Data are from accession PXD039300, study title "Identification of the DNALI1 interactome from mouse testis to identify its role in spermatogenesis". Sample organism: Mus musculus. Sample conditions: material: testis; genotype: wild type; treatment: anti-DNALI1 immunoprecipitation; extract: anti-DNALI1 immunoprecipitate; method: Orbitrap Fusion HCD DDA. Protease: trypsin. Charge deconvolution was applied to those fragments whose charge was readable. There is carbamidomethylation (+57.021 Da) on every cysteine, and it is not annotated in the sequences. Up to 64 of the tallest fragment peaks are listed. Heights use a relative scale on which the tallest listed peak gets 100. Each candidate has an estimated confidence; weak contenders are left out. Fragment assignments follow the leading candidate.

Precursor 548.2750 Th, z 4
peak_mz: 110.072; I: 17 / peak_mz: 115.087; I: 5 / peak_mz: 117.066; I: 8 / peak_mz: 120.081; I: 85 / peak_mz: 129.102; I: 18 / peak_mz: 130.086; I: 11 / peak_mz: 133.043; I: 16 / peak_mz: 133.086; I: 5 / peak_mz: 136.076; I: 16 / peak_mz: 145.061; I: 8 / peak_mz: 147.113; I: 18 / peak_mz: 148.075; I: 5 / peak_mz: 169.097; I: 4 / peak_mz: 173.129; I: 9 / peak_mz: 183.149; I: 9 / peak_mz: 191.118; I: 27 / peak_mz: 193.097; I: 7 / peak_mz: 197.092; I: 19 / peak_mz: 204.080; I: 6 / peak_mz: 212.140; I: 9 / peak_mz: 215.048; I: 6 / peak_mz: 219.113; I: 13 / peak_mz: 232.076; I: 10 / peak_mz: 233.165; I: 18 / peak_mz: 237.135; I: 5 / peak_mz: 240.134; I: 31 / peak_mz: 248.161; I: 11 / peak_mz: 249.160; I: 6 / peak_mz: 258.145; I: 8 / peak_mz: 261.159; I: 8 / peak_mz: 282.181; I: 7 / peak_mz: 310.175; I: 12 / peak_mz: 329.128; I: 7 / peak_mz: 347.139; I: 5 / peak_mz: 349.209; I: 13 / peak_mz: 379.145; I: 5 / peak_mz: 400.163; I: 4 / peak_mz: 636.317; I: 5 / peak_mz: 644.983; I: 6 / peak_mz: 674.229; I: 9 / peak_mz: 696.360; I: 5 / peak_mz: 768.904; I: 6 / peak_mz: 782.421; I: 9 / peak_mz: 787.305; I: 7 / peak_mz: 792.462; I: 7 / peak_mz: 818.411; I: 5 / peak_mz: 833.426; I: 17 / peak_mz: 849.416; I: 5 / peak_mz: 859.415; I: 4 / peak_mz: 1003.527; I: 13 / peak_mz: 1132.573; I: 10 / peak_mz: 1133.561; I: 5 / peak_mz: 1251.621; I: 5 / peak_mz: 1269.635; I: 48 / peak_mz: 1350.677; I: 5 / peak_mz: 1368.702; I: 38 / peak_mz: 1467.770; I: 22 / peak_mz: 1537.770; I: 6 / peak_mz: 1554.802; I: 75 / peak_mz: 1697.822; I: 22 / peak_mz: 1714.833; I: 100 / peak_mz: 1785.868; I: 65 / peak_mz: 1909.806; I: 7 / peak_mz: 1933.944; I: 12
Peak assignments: {"147.113": "y1 +K", "248.161": "y2 +T", "349.209": "y3 +T", "833.426": "y7", "1003.527": "y9 +GL", "1132.573": "y10 +E", "1269.635": "y11 +H", "1368.702": "y12 +V", "1467.770": "y13 +V", "1554.802": "y14 +S", "1714.833": "y15 +C", "1785.868": "y16 +A", "644.983": "y17³⁺ +F", "145.061": "b2 +GS", "258.145": "b3 +L", "129.102": "y1-H2O", "130.086": "y1-NH3", "1251.621": "y11-H2O", "1537.770": "y14-NH3", "768.904": "y14-H2O²⁺", "240.134": "b3-H2O", "117.066": "a2", "191.118": "int(FA-CO)", "204.080": "int(AC-CO)", "219.113": "int(FA)", "232.076": "int(AC)", "233.165": "int(LF-CO)", "237.135": "int(VH)", "261.159": "int(LF)", "329.128": "int(CSV-H2O)", "347.139": "int(CSV)", "379.145": "int(FAC)", "110.072": "H immonium", "120.081": "F immonium", "133.043": "C(cam) immonium"}
Plausible peptides:
1) GSLFACSVVHEGLHN[Ammonia-loss]HLTTK (0.70)
Neutral mass: 2189.071 Da